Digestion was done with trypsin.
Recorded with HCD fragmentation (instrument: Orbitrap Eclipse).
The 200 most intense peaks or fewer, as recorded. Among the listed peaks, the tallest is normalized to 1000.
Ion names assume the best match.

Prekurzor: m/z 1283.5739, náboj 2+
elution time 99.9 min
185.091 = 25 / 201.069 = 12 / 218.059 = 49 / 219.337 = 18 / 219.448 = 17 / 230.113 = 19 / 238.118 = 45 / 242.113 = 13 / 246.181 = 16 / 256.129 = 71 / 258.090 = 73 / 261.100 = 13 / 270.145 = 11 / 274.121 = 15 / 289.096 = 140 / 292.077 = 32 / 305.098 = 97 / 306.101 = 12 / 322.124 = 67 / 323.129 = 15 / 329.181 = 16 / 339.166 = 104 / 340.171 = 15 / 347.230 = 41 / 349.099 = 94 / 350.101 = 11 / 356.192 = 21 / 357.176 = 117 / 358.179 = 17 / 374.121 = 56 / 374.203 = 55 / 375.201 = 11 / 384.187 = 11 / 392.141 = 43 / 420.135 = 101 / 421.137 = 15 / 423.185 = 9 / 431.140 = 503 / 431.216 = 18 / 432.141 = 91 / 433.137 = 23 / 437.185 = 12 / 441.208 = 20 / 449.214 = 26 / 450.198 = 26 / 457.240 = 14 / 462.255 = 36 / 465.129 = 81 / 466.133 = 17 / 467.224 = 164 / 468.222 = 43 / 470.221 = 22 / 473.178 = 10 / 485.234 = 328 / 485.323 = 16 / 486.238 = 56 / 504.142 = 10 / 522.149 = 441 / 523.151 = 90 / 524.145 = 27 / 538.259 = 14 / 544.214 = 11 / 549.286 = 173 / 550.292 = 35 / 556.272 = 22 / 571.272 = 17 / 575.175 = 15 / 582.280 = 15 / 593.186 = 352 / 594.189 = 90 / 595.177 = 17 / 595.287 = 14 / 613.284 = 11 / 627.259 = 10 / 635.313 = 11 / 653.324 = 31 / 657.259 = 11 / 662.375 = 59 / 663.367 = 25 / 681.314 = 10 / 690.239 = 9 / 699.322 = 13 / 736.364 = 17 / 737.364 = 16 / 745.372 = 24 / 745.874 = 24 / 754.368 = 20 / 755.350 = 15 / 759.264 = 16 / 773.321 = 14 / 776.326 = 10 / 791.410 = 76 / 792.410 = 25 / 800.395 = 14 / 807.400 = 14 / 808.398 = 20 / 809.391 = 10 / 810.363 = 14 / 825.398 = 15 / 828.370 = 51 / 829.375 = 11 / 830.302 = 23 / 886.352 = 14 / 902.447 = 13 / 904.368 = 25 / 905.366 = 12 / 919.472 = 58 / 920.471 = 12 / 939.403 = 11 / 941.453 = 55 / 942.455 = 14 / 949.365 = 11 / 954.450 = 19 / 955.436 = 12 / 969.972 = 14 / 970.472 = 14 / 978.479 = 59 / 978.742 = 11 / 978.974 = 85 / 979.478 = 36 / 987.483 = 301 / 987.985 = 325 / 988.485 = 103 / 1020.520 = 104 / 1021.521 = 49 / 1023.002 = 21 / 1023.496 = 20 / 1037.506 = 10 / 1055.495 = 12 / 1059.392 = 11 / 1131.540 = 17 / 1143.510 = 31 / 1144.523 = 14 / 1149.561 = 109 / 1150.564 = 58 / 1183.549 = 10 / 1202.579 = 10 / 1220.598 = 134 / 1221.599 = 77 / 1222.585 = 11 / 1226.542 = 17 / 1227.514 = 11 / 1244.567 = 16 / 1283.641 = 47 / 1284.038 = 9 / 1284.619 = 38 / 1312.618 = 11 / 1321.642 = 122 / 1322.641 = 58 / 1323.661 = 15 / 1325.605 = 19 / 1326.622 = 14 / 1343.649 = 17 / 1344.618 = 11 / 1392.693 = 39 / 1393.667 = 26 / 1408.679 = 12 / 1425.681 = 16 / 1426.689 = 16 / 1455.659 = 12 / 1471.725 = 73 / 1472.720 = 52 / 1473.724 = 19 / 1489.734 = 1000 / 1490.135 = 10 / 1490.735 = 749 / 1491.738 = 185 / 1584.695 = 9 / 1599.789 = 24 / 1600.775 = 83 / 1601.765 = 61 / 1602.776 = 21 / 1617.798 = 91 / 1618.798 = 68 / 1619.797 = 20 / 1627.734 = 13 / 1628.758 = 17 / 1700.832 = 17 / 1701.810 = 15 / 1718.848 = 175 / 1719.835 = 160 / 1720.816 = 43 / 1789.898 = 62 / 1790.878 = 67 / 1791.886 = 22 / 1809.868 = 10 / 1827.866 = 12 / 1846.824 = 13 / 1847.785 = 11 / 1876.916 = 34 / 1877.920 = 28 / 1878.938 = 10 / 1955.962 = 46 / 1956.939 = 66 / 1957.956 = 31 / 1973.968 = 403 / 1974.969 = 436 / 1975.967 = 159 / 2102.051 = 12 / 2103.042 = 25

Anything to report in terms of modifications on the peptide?
Yes. Present: acetylation on the N-terminus and carbamidomethylation on C3.

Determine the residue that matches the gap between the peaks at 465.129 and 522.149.
The gap is 57.020, which matches glycine (G), residue mass 57.021.

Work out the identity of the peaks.
* 246.181 = y2
* 347.230 = y3
* 462.255 = y4
* 549.286 = y5
* 662.375 = y6
* 791.410 = y7
* 919.472 = y8
* 1020.520 = y9
* 1149.561 = y10
* 1220.598 = y11
* 1321.642 = y12
* 1392.693 = y13
* 1489.734 = y14
* 745.372 = y14^2
* 1617.798 = y15
* 809.391 = y15^2
* 1718.848 = y16
* 1789.898 = y17
* 1876.916 = y18
* 1973.968 = y19
* 987.483 = y19^2
* 1023.002 = y20^2
* 1131.540 = y22^2
* 305.098 = b2
* 465.129 = b3
* 522.149 = b4
* 593.186 = b5
* 690.239 = b6
* 949.365 = b9
* 902.447 = y8-NH3
* 1202.579 = y11-H2O
* 1471.725 = y14-H2O
* 736.364 = y14-H2O^2
* 1599.789 = y15-H2O
* 1600.775 = y15-NH3
* 800.395 = y15-H2O^2
* 1700.832 = y16-H2O
* 1701.810 = y16-NH3
* 1955.962 = y19-H2O
* 1956.939 = y19-NH3
* 978.479 = y19-H2O^2
* 978.974 = y19-NH3^2
* 504.142 = b4-H2O
* 575.175 = b5-H2O
* 759.264 = b7-H2O
* 830.302 = b8-H2O
* 1059.392 = b10-H2O
* 185.091 = internal-PS
* 218.059 = internal-C(+57.02)G
* 230.113 = internal-TQ
* 238.118 = internal-APS-H2O
* 256.129 = internal-APS
* 270.145 = internal-PAT
* 289.096 = internal-C(+57.02)GA
* 292.077 = internal-MC(+57.02)
* 349.099 = internal-MC(+57.02)G
* 357.176 = internal-PSAT
* 420.135 = internal-MC(+57.02)GA
* 470.221 = internal-PATAE
* 485.234 = internal-PSATQ
* 571.272 = internal-PATAET
* 306.101 = b2 iso1
* 350.101 = internal-MC(+57.02)G iso1
* 358.179 = internal-PSAT iso1
* 421.137 = internal-MC(+57.02)GA iso1
* 466.133 = b3 iso1
* 486.238 = internal-PSATQ iso1
* 523.151 = b4 iso1
* 550.292 = y5 iso1
* 594.189 = b5 iso1
* 745.874 = y14^2 iso1
* 792.410 = y7 iso1
* 920.471 = y8 iso1
* 979.478 = y19-NH3^2 iso1
* 987.985 = y19^2 iso1
* 988.485 = y19^2 iso2
* 1021.521 = y9 iso1
* 1023.496 = y20^2 iso1
* 1150.564 = y10 iso1
* 1221.599 = y11 iso1
* 1322.641 = y12 iso1
* 1472.720 = y14-H2O iso1
* 1473.724 = y14-H2O iso2
* 1490.735 = y14 iso1
* 1491.738 = y14 iso2
* 1601.765 = y15-NH3 iso1
* 1602.776 = y15-NH3 iso2
* 1618.798 = y15 iso1
* 1619.797 = y15 iso2
* 1877.920 = y18 iso1
* 1878.938 = y18 iso2
* 1957.956 = y19-NH3 iso1
* 1974.969 = y19 iso1
* 1975.967 = y19 iso2

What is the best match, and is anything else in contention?
(+42.01)-MMC(+57.02)GAPSATQPATAETQEISDTVK 99%

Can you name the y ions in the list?
y2, y3, y4, y5, y6, y7, y8, y9, y10, y11, y12, y13, y14, y15, y16, y17, y18, y19, y20 and y22.

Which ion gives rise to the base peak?
m/z 1489.734 corresponds to y14, i.e. the last 14 residues (PATAETQEISDTVK), charge 1+.

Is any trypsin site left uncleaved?
No site was missed.